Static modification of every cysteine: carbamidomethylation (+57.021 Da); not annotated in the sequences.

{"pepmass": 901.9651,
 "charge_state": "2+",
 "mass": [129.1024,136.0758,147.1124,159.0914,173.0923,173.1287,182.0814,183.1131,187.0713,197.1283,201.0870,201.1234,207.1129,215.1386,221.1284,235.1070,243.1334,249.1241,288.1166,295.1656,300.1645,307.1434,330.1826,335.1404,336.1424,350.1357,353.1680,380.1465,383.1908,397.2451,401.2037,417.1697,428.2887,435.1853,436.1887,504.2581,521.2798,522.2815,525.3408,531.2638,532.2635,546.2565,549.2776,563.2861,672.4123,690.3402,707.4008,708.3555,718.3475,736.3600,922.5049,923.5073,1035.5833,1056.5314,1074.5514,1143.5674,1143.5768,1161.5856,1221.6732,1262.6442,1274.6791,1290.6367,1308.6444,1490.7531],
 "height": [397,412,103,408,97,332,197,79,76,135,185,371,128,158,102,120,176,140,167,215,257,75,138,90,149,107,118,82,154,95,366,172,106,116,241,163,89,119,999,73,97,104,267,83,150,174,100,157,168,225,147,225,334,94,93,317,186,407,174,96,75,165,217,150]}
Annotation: imm(Y) = 136.08, y1 = 182.08, a2 = 215.14, b2 = 243.13, y2 = 295.17, int(SFD) = 350.14, b4-H2O = 383.19, b4 = 401.20, int(PVSFD) = 546.26, b7-H2O = 707.40, b10-H2O = 1056.53, b10 = 1074.55, b11-H2O = 1143.57, b11 = 1161.59, b12-H2O = 1290.64, b12 = 1308.64, b14-H2O = 1490.75
Sequence: ELGTKPVSFDSFLSLY (90%)
Molecular formula: C85H127N17O26; Calculated mass: 1801.9138 Da; Error: +1.0 ppm; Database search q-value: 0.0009; Source protein: EF-hand domain-containing protein (NEMVEDRAFT_v1g160631, A7RMQ1); Residues: 54-69; Taxon: Nematostella vectensis; Residues whose order the peaks leave open: E1-L2, G3-T4, K5-D10, L13-S14

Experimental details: The sample is from Nematostella vectensis. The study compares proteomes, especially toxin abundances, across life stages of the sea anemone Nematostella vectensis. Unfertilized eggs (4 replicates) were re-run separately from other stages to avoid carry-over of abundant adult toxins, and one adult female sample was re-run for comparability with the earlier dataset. The protein sample was treated with trypsin for digestion. Analysis was carried out on Q Exactive. Fragment m/z values are singly charged equivalents where a charge could be assigned, and as recorded otherwise.